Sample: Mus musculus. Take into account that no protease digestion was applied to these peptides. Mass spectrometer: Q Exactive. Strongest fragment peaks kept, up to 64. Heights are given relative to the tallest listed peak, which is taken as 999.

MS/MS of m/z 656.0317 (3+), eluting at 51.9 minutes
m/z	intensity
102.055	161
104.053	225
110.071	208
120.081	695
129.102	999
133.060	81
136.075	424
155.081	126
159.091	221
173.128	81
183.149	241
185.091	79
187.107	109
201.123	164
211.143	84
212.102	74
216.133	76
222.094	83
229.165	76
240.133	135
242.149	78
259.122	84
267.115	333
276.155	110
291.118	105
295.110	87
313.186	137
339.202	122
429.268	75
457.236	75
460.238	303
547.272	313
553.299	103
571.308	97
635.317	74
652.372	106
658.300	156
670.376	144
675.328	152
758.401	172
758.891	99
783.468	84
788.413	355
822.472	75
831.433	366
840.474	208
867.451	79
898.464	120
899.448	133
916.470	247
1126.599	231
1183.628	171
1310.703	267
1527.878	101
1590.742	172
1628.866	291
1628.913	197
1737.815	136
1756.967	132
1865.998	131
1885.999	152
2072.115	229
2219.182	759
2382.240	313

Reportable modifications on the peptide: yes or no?
No modifications to list.

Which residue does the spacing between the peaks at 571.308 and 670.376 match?
gap=99.068; residue=valine (V); residue mass=99.068

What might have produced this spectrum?
#1 EKVDVVLGPIQLQSPSKE, probability 99%

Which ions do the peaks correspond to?
276.155 is y2, 460.238 is y4, 547.272 is y5, 675.328 is y6, 788.413 is y7, 916.470 is y8, 1126.599 is y10, 1183.628 is y11, 571.308 is b5, 670.376 is b6, 840.474 is b8, 658.300 is y6-NH3, 898.464 is y8-H2O, 899.448 is y8-NH3, 240.133 is b2-H2O, 339.202 is b3-H2O, 553.299 is b5-H2O, 822.472 is b8-H2O, 102.055 is a1, 313.186 is int PSK, 457.236 is int QLQS